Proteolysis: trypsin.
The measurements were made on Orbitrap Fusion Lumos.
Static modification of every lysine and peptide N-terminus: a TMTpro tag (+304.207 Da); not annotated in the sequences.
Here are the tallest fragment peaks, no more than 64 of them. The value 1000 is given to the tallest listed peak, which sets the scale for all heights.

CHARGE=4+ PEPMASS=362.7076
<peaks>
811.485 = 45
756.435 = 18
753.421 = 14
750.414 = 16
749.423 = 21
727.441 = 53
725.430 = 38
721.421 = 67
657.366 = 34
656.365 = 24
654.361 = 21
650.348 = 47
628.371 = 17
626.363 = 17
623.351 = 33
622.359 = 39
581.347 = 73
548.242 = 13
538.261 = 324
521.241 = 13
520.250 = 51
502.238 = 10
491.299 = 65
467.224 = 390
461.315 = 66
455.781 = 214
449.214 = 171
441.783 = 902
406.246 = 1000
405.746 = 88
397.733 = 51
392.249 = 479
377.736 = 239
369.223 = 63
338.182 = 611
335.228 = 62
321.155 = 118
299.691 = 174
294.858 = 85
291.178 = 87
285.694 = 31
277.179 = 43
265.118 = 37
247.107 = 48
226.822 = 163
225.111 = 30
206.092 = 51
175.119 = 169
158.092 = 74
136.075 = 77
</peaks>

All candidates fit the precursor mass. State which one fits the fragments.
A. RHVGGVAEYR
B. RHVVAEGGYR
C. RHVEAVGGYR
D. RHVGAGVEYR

Candidate A. Matched b and y ion counts: 11 for A, 4 for B, 4 for C and 7 for D.

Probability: 99%
Ions assigned: 175.119 = y1 | 338.182 = y2 | 467.224 = y3 | 538.261 = y4 | 461.315 = b1 | 299.691 = b2 2+ | 377.736 = b4 2+ | 811.485 = b5 | 406.246 = b5 2+ | 455.781 = b6 2+ | 491.299 = b7 2+ | 158.092 = y1-NH3 | 321.155 = y2-NH3 | 449.214 = y3-H2O | 225.111 = y3-H2O 2+ | 520.250 = y4-H2O | 581.347 = b2-NH3 | 291.178 = b2-NH3 2+ | 369.223 = b4-NH3 2+ | 397.733 = b5-NH3 2+ | 136.075 = Y immonium